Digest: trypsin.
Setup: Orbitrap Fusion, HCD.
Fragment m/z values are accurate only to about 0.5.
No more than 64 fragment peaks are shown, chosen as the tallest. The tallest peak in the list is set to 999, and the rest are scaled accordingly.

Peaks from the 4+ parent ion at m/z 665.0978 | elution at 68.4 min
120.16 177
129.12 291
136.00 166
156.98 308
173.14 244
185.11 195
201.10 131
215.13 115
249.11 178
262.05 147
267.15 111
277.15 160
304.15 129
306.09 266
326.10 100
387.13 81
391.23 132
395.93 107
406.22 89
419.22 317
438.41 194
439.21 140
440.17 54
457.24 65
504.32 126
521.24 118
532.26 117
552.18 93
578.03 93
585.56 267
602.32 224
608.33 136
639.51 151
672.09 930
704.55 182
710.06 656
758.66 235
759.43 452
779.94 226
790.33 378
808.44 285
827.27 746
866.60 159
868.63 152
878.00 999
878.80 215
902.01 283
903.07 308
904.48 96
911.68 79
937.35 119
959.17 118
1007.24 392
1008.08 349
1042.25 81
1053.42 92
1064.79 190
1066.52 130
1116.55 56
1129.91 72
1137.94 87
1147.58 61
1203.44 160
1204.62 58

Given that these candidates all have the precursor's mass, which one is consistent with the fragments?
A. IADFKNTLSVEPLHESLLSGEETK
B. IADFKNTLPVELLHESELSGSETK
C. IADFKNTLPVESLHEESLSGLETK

IADFKNTLPVELLHESELSGSETK, candidate B. Compare the matched b and y ions: 10 for A, 17 for B and 11 for C.

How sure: confident, 99%
Annotated peaks: 521.24 is y5+ | 608.33 is y6+ +S | 937.35 is y9+ +SEL | 1066.52 is y10+ +E | 1203.44 is y11+ +H | 602.32 is y11++ | 779.94 is y14++ +ELL | 878.00 is y16++ +PV | 1042.25 is y19++ +NTL | 185.11 is b2+ +IA | 790.33 is b7+ | 395.93 is b7++ | 904.48 is b16++ | 129.12 is y1-H2O+ | 156.98 is a2+ | 419.22 is a4+ | 120.16 is imm. F | 1204.62 is y11+ M+1